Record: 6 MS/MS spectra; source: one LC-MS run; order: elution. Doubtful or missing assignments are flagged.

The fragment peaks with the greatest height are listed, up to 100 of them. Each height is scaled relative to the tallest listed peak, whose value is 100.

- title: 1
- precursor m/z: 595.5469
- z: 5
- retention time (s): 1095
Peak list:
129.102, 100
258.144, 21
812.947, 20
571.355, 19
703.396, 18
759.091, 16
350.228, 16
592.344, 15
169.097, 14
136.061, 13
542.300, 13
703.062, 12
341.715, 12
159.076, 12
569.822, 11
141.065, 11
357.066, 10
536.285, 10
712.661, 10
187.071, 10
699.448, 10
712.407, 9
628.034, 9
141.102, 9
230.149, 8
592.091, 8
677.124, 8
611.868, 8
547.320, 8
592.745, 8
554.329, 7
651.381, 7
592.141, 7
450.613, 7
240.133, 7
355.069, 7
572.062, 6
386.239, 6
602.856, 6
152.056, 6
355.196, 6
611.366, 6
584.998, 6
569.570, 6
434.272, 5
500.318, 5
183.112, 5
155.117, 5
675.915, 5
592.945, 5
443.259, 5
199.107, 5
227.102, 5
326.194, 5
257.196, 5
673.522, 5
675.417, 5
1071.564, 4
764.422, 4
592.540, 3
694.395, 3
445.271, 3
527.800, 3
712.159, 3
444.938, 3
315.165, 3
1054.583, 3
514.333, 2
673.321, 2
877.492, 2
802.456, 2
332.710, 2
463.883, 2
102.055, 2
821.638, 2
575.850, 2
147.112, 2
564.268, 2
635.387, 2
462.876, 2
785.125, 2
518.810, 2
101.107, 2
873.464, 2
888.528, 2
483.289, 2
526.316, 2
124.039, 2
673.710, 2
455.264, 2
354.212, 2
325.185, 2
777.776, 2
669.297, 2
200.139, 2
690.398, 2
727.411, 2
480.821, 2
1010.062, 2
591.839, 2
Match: KAAATKKPAPEKKPAEKKPTTEEKKPAA (99%)
Modified residues: none; Chemical formula: C132H229N37O40; Mass error: -1.4 ppm; Share of listed intensity explained: 47%; Species: Homo sapiens
Explained peaks: {"258.144": "y(3)", "386.239": "y(4)", "514.333": "y(5)", "873.464": "y(8)", "1071.564": "y(10)", "536.285": "y(10) 2+", "764.422": "y(14) 2+", "812.947": "y(15) 2+", "542.300": "y(15) 3+", "584.998": "y(16) 3+", "703.062": "y(19) 3+", "759.091": "y(21) 3+", "200.139": "b(2)", "443.259": "b(5)", "571.355": "b(6)", "699.448": "b(7)", "350.228": "b(7) 2+", "434.272": "b(9) 2+", "547.320": "b(11) 2+", "611.366": "b(12) 2+", "675.417": "b(13) 2+", "450.613": "b(13) 3+", "777.776": "b(22) 3+", "240.133": "y(3)-H2O", "183.112": "b(2)-NH3", "325.185": "b(4)-NH3", "554.329": "b(6)-NH3", "341.715": "b(7)-NH3 2+", "602.856": "b(12)-NH3 2+", "101.107": "a(1)", "592.141": "parent-NH3 5+", "315.165": "AAAT internal", "355.196": "PEK internal", "483.289": "PEKK internal", "651.381": "PAPEKK internal", "102.055": "immonium E", "592.344": "parent-NH3 5+ isotope", "592.540": "parent-NH3 5+ 2nd isotope", "592.745": "parent-NH3 5+ 3rd isotope", "611.868": "b(12) 2+ isotope", "675.915": "b(13) 2+ isotope", "703.396": "y(19) 3+ isotope"}

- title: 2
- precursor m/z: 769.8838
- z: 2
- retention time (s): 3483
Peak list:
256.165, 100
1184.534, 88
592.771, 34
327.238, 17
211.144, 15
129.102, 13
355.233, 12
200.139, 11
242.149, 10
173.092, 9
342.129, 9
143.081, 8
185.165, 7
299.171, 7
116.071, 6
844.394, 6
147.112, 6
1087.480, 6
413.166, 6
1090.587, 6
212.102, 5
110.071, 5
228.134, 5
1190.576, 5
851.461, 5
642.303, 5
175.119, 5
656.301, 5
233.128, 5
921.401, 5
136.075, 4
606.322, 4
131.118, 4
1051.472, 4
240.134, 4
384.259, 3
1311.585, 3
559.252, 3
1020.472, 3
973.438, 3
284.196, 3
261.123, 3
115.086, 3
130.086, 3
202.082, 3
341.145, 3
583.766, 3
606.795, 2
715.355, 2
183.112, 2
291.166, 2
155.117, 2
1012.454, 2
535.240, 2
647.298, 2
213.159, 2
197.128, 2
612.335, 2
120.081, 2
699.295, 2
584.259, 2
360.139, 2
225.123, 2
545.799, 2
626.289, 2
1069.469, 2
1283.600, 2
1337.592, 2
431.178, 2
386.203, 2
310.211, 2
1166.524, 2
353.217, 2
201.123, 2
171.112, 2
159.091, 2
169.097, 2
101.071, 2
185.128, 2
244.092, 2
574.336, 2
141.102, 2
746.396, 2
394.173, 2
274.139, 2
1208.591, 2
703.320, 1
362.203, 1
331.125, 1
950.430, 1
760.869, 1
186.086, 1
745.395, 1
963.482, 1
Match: AALVPNEERPMGTGP (99%)
Modified residues: none; Chemical formula: C65H107N19O22S; Mass error: -1.8 ppm; Share of listed intensity explained: 61%; Species: Homo sapiens
Explained peaks: {"116.071": "y(1)", "173.092": "y(2)", "274.139": "y(3)", "559.252": "y(6)", "715.355": "y(7)", "844.394": "y(8)", "973.438": "y(9)", "1087.480": "y(10)", "1184.534": "y(11)", "592.771": "y(11) 2+", "1283.600": "y(12)", "642.303": "y(12) 2+", "143.081": "b(2)", "256.165": "b(3)", "355.233": "b(4)", "1069.469": "y(10)-H2O", "535.240": "y(10)-H2O 2+", "1166.524": "y(11)-H2O", "583.766": "y(11)-H2O 2+", "584.259": "y(11)-NH3 2+", "963.482": "b(9)-NH3", "115.086": "a(2)", "327.238": "a(4)", "185.128": "AL internal", "185.165": "LV-CO internal", "197.128": "VP internal", "212.102": "PN internal", "213.159": "LV internal", "244.092": "NE internal", "284.196": "ALV internal", "310.211": "LVP internal", "341.145": "PNE internal", "626.289": "PNEER internal"}

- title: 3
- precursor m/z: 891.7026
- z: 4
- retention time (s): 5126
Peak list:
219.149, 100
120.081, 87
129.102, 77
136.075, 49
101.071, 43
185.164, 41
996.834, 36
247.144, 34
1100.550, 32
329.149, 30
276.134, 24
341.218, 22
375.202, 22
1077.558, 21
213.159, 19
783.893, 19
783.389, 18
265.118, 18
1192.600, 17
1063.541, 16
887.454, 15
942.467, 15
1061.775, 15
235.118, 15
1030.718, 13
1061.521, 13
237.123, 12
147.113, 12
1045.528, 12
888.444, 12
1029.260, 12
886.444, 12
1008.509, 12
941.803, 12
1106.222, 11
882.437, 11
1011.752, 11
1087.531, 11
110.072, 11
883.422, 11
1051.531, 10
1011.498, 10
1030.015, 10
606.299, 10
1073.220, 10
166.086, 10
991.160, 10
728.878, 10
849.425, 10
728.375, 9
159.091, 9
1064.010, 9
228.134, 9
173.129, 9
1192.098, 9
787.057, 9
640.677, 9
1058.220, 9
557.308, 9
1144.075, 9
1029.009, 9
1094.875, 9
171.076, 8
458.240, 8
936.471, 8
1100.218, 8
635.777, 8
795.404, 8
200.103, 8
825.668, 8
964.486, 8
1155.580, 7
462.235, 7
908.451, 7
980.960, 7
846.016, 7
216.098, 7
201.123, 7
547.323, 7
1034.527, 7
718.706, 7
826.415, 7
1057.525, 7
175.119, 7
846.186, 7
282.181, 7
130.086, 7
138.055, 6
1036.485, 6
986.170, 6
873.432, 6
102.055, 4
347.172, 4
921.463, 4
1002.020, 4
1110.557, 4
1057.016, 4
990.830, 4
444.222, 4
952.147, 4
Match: VFQSLPHENKPLTLSN[+0.9840]YQTNKAKHDELTYF (30%); else VFQSLPHENKPLTLSNYQTN[+0.9840]KAKHDELTYF (25%); else VFQSLPHENKPLTLSNYQ[+0.9840]TNKAKHDELTYF (15%); else VFQSLPHEN[+0.9840]KPLTLSNYQTNKAKHDELTYF (10%)
Species: Homo sapiens
Explained peaks, assuming the first: {"166.086": "y(1)", "329.149": "y(2)", "1087.531": "y(18) 2+", "1144.075": "y(19) 2+", "1192.600": "y(20) 2+", "795.404": "y(20) 3+", "1155.580": "y(29) 3+", "247.144": "b(2)", "375.202": "b(3)", "462.235": "b(4)", "1045.528": "b(27) 3+", "444.222": "b(4)-H2O", "557.308": "b(5)-H2O", "921.463": "b(8)-NH3", "219.149": "a(2)", "887.454": "parent-NH3 4+", "606.299": "PHENK internal", "101.071": "immonium Q", "102.055": "immonium E", "110.072": "immonium H", "120.081": "immonium F", "136.075": "immonium Y"}

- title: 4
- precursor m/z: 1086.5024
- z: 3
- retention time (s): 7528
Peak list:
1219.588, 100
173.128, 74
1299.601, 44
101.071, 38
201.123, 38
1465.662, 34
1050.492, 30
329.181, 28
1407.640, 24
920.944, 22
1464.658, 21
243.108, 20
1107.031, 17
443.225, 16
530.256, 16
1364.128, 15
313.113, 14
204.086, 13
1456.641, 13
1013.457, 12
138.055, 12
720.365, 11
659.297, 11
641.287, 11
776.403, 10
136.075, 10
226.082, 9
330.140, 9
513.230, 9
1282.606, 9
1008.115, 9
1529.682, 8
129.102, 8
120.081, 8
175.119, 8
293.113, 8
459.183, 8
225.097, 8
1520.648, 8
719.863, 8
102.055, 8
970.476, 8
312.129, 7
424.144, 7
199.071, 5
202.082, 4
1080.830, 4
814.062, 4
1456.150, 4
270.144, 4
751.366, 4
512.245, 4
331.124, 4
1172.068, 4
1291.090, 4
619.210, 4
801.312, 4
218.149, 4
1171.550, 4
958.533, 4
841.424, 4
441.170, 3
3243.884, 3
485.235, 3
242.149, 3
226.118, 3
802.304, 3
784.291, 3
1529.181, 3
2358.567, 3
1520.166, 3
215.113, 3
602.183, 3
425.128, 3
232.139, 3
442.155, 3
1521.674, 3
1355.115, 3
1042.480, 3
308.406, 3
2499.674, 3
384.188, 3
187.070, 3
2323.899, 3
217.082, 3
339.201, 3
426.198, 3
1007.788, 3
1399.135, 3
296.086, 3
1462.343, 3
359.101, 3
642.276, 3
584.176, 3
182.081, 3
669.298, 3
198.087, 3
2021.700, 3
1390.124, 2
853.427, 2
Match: SIQNSEC[+57.0215]PQLC[+57.0215]VC[+57.0215]EIRPWFTPQSTYR as its M+1 isotope (90%)
Modified residues: carbamidomethylation on C7, carbamidomethylation on C11 and carbamidomethylation on C13; Chemical formula: C140H214N40O44S3; Share of listed intensity explained: 74%; Species: Homo sapiens
Explained peaks: {"175.119": "y(1)", "751.366": "y(6)", "1282.606": "y(10)", "719.863": "y(11) 2+", "776.403": "y(12) 2+", "920.944": "y(14) 2+", "970.476": "y(15) 2+", "1050.492": "y(16) 2+", "1107.031": "y(17) 2+", "1219.588": "y(19) 2+", "1299.601": "y(20) 2+", "1364.128": "y(21) 2+", "1407.640": "y(22) 2+", "1464.658": "y(23) 2+", "201.123": "b(2)", "329.181": "b(3)", "443.225": "b(4)", "530.256": "b(5)", "659.297": "b(6)", "1291.090": "y(20)-NH3 2+", "1355.115": "y(21)-H2O 2+", "1399.135": "y(22)-NH3 2+", "1456.150": "y(23)-NH3 2+", "1520.166": "y(24)-NH3 2+", "426.198": "b(4)-NH3", "512.245": "b(5)-H2O", "513.230": "b(5)-NH3", "641.287": "b(6)-H2O", "642.276": "b(6)-NH3", "801.312": "b(7)-H2O", "802.304": "b(7)-NH3", "173.128": "a(2)", "199.071": "SE-H2O internal", "202.082": "NS internal", "215.113": "QN-CO internal", "217.082": "SE internal", "226.118": "PQ internal", "242.149": "IQ internal", "243.108": "QN internal", "312.129": "QNS-H2O internal", "313.113": "NSE-H2O internal", "330.140": "QNS internal", "331.124": "NSE internal", "339.201": "PQL internal", "459.183": "QNSE internal", "101.071": "immonium Q", "102.055": "immonium E", "120.081": "immonium F", "136.075": "immonium Y", "720.365": "y(11) 2+ isotope", "1456.641": "y(23)-NH3 2+ isotope"}

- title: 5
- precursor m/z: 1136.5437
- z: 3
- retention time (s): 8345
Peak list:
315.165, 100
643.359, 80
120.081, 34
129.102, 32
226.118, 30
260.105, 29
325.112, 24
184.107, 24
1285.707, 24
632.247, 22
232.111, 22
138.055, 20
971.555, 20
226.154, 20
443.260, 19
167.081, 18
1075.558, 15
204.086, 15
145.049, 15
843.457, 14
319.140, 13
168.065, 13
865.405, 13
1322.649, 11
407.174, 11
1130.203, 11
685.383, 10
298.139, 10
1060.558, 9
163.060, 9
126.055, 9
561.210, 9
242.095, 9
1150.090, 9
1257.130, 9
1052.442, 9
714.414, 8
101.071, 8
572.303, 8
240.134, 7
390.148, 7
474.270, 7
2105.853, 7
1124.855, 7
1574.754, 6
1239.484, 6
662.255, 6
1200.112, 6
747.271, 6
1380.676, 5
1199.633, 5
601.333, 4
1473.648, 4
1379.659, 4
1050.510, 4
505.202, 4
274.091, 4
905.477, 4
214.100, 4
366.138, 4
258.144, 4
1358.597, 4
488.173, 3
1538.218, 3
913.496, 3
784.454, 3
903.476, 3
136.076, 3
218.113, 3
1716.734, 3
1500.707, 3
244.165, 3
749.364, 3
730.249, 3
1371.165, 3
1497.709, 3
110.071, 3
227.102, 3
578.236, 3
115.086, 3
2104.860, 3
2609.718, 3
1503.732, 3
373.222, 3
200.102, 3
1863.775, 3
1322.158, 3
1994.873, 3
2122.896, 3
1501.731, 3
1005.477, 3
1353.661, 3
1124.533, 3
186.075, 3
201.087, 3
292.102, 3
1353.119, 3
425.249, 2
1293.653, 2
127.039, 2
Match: QMFGNADMNTFPTFKFEDPKFEVIEKPQA as its M+1 isotope (60%); else QMFGNADMN[+0.9840]TFPTFKFEDPKFEVIEKPQA (25%)
Species: Homo sapiens
Explained peaks, assuming the first: {"218.113": "y(2)", "315.165": "y(3)", "443.260": "y(4)", "572.303": "y(5)", "685.383": "y(6)", "784.454": "y(7)", "913.496": "y(8)", "1060.558": "y(9)", "1285.707": "y(11)", "643.359": "y(11) 2+", "1075.558": "y(18) 2+", "1322.158": "y(22) 2+", "1379.659": "y(23) 2+", "260.105": "b(2)", "407.174": "b(3)", "578.236": "b(5)", "200.102": "y(2)-H2O", "201.087": "y(2)-NH3", "298.139": "y(3)-NH3", "425.249": "y(4)-H2O", "1371.165": "y(23)-NH3 2+", "242.095": "b(2)-H2O", "390.148": "b(3)-NH3", "561.210": "b(5)-NH3", "632.247": "b(6)-NH3", "747.271": "b(7)-NH3", "1239.484": "b(11)-H2O", "2104.860": "b(18)-NH3", "1052.442": "b(18)-H2O 2+", "1538.218": "b(26)-NH3 2+", "101.071": "a(1)", "232.111": "a(2)", "1130.203": "parent-H2O 3+", "226.118": "PQ internal", "226.154": "PK internal", "240.134": "EK-H2O internal", "258.144": "EK internal", "319.140": "FGN internal", "373.222": "PKF internal", "474.270": "PTFK internal", "601.333": "PKFEV internal", "714.414": "PKFEVI internal", "120.081": "immonium F", "1322.649": "y(22) 2+ isotope", "2105.853": "b(18)-NH3 isotope"}

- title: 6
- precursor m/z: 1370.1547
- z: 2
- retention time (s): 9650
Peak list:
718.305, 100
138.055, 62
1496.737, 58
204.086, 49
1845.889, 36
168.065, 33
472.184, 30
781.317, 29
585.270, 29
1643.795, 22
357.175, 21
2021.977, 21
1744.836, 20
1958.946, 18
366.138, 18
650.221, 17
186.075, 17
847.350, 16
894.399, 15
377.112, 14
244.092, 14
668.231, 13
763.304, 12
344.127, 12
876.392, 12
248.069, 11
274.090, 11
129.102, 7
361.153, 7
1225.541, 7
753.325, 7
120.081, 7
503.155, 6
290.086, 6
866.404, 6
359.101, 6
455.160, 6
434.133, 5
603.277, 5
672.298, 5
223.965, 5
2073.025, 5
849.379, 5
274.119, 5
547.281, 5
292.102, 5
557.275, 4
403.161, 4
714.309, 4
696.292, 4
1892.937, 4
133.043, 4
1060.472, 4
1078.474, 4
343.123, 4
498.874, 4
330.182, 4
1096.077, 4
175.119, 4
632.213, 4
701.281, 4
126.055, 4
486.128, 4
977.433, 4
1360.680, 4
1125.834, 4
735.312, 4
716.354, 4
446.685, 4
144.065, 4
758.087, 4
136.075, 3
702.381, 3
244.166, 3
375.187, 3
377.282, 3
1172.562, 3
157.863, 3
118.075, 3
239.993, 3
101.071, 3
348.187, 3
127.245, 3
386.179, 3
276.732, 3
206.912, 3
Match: C[+57.0215]SEGSFLLTTFPRPVTVEPMDQLD (99%)
Modified residues: carbamidomethylation on C1; Chemical formula: C120H187N29O40S2; Mass error: +0.6 ppm; Share of listed intensity explained: 60%; Species: Homo sapiens
Explained peaks: {"375.187": "y(3)", "718.305": "y(6)", "847.350": "y(7)", "1643.795": "y(14)", "1744.836": "y(15)", "1845.889": "y(16)", "248.069": "b(2)", "377.112": "b(3)", "434.133": "b(4)", "668.231": "b(6)", "781.317": "b(7)", "894.399": "b(8)", "1496.737": "b(13)", "1892.937": "b(17)", "2021.977": "b(18)", "357.175": "y(3)-H2O", "701.281": "y(6)-NH3", "359.101": "b(3)-H2O", "503.155": "b(5)-H2O", "650.221": "b(6)-H2O", "763.304": "b(7)-H2O", "876.392": "b(8)-H2O", "977.433": "b(9)-H2O", "1078.474": "b(10)-H2O", "1225.541": "b(11)-H2O", "133.043": "a(1)", "753.325": "a(7)", "866.404": "a(8)", "244.092": "DQ internal", "330.182": "SFL-H2O internal", "344.127": "PMD internal", "348.187": "SFL internal", "472.184": "PMDQ internal", "585.270": "PMDQL internal", "101.071": "immonium Q", "120.081": "immonium F"}

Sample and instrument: Taxon: Homo sapiens. The technique used to fragment the peptides was HCD.